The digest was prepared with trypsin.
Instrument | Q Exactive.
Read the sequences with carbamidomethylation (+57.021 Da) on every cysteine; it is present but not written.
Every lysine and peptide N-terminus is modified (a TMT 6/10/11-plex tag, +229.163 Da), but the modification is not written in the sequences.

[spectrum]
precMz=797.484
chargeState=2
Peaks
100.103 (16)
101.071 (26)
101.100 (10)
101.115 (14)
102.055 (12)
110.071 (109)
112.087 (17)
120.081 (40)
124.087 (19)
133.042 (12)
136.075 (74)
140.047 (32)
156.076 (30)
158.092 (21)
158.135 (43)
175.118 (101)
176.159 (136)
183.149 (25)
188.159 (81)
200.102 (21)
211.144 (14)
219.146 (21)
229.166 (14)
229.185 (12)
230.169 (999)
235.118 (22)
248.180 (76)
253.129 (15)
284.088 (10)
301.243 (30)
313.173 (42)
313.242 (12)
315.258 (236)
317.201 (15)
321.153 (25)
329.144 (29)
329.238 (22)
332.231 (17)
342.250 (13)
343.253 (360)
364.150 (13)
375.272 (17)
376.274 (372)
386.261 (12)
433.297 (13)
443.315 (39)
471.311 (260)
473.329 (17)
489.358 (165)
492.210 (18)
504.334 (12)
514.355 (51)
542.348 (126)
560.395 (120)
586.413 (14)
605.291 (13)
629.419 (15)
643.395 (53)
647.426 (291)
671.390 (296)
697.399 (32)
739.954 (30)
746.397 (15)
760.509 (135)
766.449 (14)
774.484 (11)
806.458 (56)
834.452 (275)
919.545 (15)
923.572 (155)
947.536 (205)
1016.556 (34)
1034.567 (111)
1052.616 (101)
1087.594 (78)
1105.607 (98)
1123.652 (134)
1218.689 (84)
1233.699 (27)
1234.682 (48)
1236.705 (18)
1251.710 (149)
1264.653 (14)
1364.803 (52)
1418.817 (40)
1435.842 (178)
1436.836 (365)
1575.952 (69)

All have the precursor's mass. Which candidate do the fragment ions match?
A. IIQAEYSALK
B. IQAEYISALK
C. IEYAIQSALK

B
b and y ions with a match: 10 for A, 18 for B and 10 for C.

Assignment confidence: 0.99
Ion assignments:
- immonium Q, 101.071
- immonium E, 102.055
- immonium Y, 136.075
- int(QA), 200.102
- cleaved tag, 230.169
- a1, 315.258
- int(QAE), 329.144
- b1, 343.253
- int(AEY), 364.150
- y1, 376.274
- a2, 443.315
- b2, 471.311
- y2, 489.358
- int(QAEY), 492.210
- a3, 514.355
- b3, 542.348
- y3, 560.395
- y4-H2O, 629.419
- a4, 643.395
- y4, 647.426
- b4, 671.390
- y5, 760.509
- a5, 806.458
- b5, 834.452
- a6, 919.545
- y6, 923.572
- b6, 947.536
- b7-H2O, 1016.556
- b7, 1034.567
- y7, 1052.616
- b8-H2O, 1087.594
- b8, 1105.607
- y8, 1123.652
- b9, 1218.689
- y9-H2O, 1233.699
- y9-NH3, 1234.682
- y9, 1251.710